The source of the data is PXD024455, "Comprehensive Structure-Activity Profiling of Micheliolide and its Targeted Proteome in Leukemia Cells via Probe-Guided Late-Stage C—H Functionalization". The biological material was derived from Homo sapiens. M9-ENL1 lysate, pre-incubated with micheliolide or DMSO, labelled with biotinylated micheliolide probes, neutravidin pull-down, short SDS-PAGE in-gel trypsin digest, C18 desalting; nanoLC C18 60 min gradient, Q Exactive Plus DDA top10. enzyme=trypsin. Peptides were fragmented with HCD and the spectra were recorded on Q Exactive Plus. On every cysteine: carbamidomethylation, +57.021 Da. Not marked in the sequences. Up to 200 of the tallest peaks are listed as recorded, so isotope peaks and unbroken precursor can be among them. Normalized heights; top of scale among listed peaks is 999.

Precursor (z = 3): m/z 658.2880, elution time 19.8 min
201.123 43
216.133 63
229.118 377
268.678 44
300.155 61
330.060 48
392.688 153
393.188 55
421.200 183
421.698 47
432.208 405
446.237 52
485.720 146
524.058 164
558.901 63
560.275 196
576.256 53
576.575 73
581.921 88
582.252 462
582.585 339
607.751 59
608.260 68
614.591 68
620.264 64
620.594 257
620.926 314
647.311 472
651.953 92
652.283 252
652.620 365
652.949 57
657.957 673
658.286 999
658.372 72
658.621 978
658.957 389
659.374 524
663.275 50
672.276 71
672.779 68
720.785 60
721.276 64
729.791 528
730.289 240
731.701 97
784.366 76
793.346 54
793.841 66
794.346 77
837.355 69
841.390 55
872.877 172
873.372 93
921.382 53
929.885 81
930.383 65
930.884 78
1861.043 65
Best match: IDASKN(deam)EEDEGHSNSSPR
Certainty: 99%
PTMs: deamidation on N6 | Calculated mass: 1971.8406 Da | Bond coverage: 13 of 17 | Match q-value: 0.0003 | Taxon: Homo sapiens | Precursor neutral mass: 1971.842 Da | Order taken from the database: E8-D9, S15-R18
Assignments: 201.123 a2, 216.133 internal SK, 229.118 b2, 300.155 b3, 392.688 y7^2, 393.188 y7^2 M+1, 421.200 y8^2, 421.698 y8^2 M+1, 446.237 y4, 485.720 y9^2, 560.275 y5, 582.252 y16^3, 582.585 y16^3 M+1, 607.751 y11^2, 620.594 y17^3, 620.926 y17^3 M+1, 647.311 y6, 652.283 precursor-18^3, 652.620 precursor-17^3, 652.949 precursor-17^3 M+1, 658.286 precursor^3, 658.621 precursor^3 M+1, 658.957 precursor^3 M+2, 663.275 y12-18^2, 672.276 y12^2, 672.779 y12^2 M+1, 720.785 y13-18^2, 721.276 y13-17^2, 729.791 y13^2, 730.289 y13^2 M+1, 784.366 y7, 793.841 y14^2, 794.346 y14^2 M+1, 837.355 y15^2, 841.390 y8, 872.877 y16^2, 873.372 y16^2 M+1, 921.382 y17-18^2